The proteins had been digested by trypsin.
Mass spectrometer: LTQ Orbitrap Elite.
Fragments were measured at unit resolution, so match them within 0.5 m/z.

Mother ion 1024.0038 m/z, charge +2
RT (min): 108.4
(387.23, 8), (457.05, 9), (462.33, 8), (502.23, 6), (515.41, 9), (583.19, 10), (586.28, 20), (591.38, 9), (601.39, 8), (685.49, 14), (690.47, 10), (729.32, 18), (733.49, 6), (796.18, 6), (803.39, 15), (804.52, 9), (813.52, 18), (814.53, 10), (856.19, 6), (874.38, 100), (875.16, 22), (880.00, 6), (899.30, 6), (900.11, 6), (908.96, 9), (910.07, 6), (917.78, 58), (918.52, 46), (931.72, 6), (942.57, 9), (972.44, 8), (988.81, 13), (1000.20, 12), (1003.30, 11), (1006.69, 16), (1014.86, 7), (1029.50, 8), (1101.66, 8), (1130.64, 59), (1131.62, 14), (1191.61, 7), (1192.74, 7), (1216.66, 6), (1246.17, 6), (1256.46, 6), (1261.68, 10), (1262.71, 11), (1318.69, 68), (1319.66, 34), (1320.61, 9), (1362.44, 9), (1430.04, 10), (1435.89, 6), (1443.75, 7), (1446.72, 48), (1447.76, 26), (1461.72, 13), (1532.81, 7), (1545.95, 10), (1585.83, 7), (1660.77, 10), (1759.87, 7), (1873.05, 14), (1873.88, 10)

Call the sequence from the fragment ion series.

Neutral precursor mass: 2045.993 Da, from m/z 1024.0038 at charge 2+.

y series (read from the C-terminus; start 19.018, water plus a proton):
y? 515.41: +496.39 = a gap (residues unknown)
y? 586.28: +70.87 = A
y? 685.49: +99.21 = V
y? 813.52: +128.03 = K/Q
y? 942.57: +129.05 = E
y? 1029.50: +86.93 = S
y? 1130.64: +101.14 = T
y? 1261.68: +131.04 = M
y? 1318.69: +57.01 = G
y? 1446.72: +128.03 = K/Q
y? 1545.95: +99.23 = V
The whole peptide (MH+) lies 501.05 above the last y ion, matching a gap (residues unknown)

The b-ion series, read from the N-terminus, with a start of 1.007 (one proton):
b? 502.23: +501.22 = a gap (residues unknown)
b? 601.39: +99.16 = V
b? 729.32: +127.93 = K/Q
b? 1461.72: +732.40 = a gap (residues unknown)
b? 1532.81: +71.09 = A
b? 1759.87: +227.06 = tentatively A + R, or K/Q + V, or L/I + N, order unknown
b? 1873.05: +113.18 = L/I
What remains between the final b ion and the whole peptide (MH+, less water)? 155.94 = R

Together the steps give {501.22}V(K/Q)GMTSE(K/Q)VA{227.06}LR, with each open stretch written as its mass. Read L as L or I.

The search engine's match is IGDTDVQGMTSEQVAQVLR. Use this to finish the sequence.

- IGDTD: calculated 501.207, observed 501.22
- QV: calculated 227.127, observed 227.06
Peptide mass: 2046.005 Da (calculated).

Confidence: good, 90%
Explained peaks: 502.23: b5, 515.41: y4, 583.19: b6-H2O, 586.28: y5, 601.39: b6, 685.49: y6, 729.32: b7, 813.52: y7, 814.53: y7 M+1, 899.30: b9-H2O, 942.57: y8, 1029.50: y9, 1130.64: y10, 1131.62: y10 M+1, 1216.66: b12-H2O, 1261.68: y11, 1318.69: y12, 1319.66: y12 M+1, 1443.75: b14-H2O, 1446.72: y13, 1447.76: y13 M+1, 1461.72: b14, 1532.81: b15, 1545.95: y14, 1660.77: b16 or y15, 1759.87: b17, 1873.05: b18, 1873.88: b18 M+1